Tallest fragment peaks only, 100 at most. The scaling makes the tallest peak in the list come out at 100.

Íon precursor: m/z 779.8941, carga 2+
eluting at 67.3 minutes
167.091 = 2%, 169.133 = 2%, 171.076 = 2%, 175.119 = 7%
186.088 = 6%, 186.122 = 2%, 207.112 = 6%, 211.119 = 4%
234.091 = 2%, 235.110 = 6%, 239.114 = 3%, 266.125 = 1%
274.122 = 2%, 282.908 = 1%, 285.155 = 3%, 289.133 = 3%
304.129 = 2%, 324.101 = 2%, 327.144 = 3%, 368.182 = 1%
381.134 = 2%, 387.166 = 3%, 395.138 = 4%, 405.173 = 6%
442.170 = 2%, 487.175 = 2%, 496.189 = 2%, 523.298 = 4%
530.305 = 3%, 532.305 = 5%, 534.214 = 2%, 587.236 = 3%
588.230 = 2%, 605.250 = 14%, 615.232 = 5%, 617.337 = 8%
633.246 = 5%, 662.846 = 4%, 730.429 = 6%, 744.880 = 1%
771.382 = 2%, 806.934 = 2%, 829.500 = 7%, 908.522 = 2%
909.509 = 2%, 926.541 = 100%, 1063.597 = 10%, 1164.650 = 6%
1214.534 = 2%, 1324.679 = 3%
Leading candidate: AYC(cam)THPVLSGGAVAR
Estimated probability: 99%
Calculated mass: 1557.7722 Da; Precursor mass error: +0.9 ppm; Matched intensity: 82%; Bond coverage: 9 of 14; Protein: Ribose-phosphate pyrophosphokinase (prs, Q1LRQ1); Position in protein: 247-261; Taxon: Cupriavidus metallidurans; Neutral mass: 1557.774 Da; Termini: one end was not made by the enzyme; Order not fixed by the main ion series: A1-Y2, G10-A14
Annotated peaks: 175.119 (y1) | 530.305 (y6) | 617.337 (y7) | 730.429 (y8) | 829.500 (y9) | 926.541 (y10) | 1063.597 (y11) | 532.305 (y11^2) | 1164.650 (y12) | 1324.679 (y13) | 662.846 (y13^2) | 235.110 (b2) | 395.138 (b3) | 496.189 (b4) | 633.246 (b5) | 908.522 (y10-H2O) | 909.509 (y10-NH3) | 523.298 (y11-H2O^2) | 615.232 (b5-H2O) | 207.112 (a2) | 605.250 (a5) | 771.382 (precursor-NH3^2) | 186.088 (int. GGA) | 211.119 (int. TH-CO) | 239.114 (int. TH) | 285.155 (int. GGAV) | 324.101 (int. YC(cam))

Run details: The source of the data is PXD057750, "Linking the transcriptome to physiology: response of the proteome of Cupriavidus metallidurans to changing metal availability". Biological source: Cupriavidus metallidurans CH34. Recorded for this sample: medium: Tris-buffered mineral salt medium with sodium gluconate. Protease used: trypsin. Instrument used: Orbitrap Exploris 480. Fragmentation used: HCD.